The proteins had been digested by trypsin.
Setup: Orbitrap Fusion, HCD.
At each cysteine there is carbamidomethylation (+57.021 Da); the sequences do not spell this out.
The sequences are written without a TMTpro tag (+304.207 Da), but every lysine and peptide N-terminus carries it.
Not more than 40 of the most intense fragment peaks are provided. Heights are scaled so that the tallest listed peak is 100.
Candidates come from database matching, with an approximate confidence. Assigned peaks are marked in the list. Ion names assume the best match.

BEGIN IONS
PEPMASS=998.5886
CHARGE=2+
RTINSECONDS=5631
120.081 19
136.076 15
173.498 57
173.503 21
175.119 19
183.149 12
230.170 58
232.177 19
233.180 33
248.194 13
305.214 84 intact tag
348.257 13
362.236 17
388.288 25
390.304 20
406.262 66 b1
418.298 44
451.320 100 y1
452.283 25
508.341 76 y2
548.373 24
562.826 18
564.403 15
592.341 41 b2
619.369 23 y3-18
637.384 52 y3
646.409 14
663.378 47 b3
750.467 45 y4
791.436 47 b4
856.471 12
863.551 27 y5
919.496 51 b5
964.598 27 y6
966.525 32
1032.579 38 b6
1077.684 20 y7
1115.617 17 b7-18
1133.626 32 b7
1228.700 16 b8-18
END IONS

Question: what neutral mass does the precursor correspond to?
1995.163 Da [(m/z − 1.00728) × 2].

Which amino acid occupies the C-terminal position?
K = lysine.

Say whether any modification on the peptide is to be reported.
None.

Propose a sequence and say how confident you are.
1. TWAQQLTLLEGK (99%)